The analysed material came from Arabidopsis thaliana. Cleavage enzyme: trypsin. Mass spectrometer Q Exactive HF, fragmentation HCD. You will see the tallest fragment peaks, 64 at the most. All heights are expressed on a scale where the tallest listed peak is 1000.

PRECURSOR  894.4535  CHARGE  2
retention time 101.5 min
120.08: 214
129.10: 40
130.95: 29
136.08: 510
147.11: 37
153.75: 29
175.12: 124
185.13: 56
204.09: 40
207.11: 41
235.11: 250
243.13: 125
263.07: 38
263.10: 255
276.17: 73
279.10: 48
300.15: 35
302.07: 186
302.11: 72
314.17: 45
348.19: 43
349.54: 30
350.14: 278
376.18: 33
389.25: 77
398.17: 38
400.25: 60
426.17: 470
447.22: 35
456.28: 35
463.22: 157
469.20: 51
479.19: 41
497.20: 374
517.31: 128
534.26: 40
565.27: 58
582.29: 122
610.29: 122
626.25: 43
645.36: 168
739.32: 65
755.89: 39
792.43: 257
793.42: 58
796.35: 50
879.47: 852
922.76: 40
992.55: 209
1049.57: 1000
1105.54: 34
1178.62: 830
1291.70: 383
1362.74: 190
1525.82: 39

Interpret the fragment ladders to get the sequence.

Precursor: m/z 894.4535; charge: 2+; neutral mass: 1786.892 Da.

The y series is read from the C-terminus and starts from water plus a proton (19.018):
y1 175.12: +156.10 = R
y2 276.17: +101.05 = T
y3 389.25: +113.08 = L/I
y4 517.31: +128.06 = Q
y5 645.36: +128.05 = Q
y6 792.43: +147.07 = F
y7 879.47: +87.04 = S
y8 992.55: +113.08 = L/I
y9 1049.57: +57.02 = G
y10 1178.62: +129.05 = E
y11 1291.70: +113.08 = L/I
y12 1362.74: +71.04 = A
From the last y ion to the intact peptide (MH+): 425.16 = an unresolved gap

b ladder, read from the N-terminal end, beginning with a proton (1.007):
b2 263.10: +262.09 = a gap that could be D + F, or M + M
b3 426.17: +163.07 = Y
b4 497.20: +71.03 = A
b5 610.29: +113.09 = L/I
b6 739.32: +129.03 = E
b7 796.35: +57.03 = G

The steps fix (262.09 Da)YALEGLSFQQLTR, where a mass stands for residues that they leave open. Read L as L or I.

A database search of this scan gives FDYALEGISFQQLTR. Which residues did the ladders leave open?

Gap 262.09 -> FD (262.095)
Calculated mass 1786.889 Da; observed 1786.892 Da.

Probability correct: 99%
Ion assignments: 175.12 y1; 276.17 y2; 389.25 y3; 517.31 y4; 645.36 y5; 792.43 y6; 879.47 y7; 992.55 y8; 1049.57 y9; 1178.62 y10; 1291.70 y11; 1362.74 y12; 263.10 b2; 426.17 b3; 497.20 b4; 610.29 b5; 739.32 b6; 796.35 b7; 479.19 b4-H2O; 235.11 a2; 398.17 a3; 582.29 a5; 185.13 internal-AL; 243.13 internal-LE; 279.10 internal-DY; 300.15 internal-LEG; 314.17 internal-ALE; 348.19 internal-YAL; 350.14 internal-DYA; 463.22 internal-DYAL; 120.08 imm F; 136.08 imm Y